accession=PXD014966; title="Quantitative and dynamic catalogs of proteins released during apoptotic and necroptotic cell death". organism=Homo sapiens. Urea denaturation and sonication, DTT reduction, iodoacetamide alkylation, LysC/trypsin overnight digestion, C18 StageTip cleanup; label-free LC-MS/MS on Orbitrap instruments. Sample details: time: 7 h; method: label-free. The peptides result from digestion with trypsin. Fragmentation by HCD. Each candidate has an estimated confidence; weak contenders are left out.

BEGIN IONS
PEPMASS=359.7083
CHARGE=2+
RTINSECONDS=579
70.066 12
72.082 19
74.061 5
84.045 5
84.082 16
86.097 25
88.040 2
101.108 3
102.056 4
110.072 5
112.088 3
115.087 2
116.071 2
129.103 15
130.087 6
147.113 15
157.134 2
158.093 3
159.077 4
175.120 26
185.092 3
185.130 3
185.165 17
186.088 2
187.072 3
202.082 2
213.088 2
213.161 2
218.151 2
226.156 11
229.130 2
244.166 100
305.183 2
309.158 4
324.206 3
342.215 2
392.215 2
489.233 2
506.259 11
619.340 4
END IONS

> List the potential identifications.
VINSSAK
Confidence: near certain

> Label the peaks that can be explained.
immonium V at 72.082; immonium K-NH3 at 84.082; immonium L/I at 86.097; immonium K at 101.108; y1-H2O at 129.103; y1-NH3 at 130.087; y1 at 147.113; a2 at 185.165; b2 at 213.161; y2 at 218.151; y3 at 305.183; y4 at 392.215; y5-NH3 at 489.233; y5 at 506.259; y6 at 619.340

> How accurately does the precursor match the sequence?
Theoretical m/z = 359.7083, thus error = -0.1 ppm.